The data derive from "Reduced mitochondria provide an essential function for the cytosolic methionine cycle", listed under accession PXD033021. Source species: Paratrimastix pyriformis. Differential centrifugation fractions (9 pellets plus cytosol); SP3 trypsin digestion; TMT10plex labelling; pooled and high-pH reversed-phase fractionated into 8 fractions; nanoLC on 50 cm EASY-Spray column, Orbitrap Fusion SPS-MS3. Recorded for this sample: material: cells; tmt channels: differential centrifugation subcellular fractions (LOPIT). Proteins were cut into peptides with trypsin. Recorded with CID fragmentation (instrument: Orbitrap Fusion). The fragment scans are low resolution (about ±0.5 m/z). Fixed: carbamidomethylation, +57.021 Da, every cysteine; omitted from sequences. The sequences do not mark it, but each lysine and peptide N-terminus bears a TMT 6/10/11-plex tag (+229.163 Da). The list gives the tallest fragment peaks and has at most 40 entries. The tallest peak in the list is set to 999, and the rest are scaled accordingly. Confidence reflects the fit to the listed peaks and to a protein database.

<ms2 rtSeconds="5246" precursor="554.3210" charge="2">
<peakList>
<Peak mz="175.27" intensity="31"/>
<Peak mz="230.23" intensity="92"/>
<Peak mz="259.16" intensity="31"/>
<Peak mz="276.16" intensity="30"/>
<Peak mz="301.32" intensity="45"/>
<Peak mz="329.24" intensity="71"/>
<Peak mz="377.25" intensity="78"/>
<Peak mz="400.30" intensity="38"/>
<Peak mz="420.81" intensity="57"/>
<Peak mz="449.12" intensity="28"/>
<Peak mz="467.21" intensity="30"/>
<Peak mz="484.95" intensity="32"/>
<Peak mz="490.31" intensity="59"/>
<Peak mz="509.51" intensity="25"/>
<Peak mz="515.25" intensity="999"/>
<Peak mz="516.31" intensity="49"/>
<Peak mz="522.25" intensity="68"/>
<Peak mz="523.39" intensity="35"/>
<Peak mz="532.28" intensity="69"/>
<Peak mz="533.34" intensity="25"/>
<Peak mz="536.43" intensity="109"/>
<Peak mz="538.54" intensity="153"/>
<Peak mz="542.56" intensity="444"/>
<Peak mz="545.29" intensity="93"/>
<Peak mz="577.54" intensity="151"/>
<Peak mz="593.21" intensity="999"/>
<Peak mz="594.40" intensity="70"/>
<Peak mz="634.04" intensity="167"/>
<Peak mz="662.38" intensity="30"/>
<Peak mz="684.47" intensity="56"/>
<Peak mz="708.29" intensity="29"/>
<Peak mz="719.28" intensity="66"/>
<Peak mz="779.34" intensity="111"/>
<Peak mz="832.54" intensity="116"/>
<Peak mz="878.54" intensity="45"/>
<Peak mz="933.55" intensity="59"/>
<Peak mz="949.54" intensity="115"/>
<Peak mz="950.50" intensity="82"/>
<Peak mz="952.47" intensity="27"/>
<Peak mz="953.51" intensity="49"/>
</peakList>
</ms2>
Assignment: VADFGLTR - high
Mods: only the fixed ones
Elemental formula: C47[13C]4H83N12[15N]O14
Monoisotopic mass: 1106.6287 Da
Error: -1.1 ppm
Residues the ladder does not order: none
Labelled peaks: 175.27 [y1], 259.16 [y2-NH3], 276.16 [y2], 301.32 [a1], 329.24 [b1], 400.30 [b2], 515.25 [b3], 516.31 [b3 isotope], 545.29 [prec-H2O++], 593.21 [y5], 594.40 [y5 isotope], 662.38 [b4], 708.29 [y6], 719.28 [b5], 779.34 [y7], 832.54 [b6], 933.55 [b7]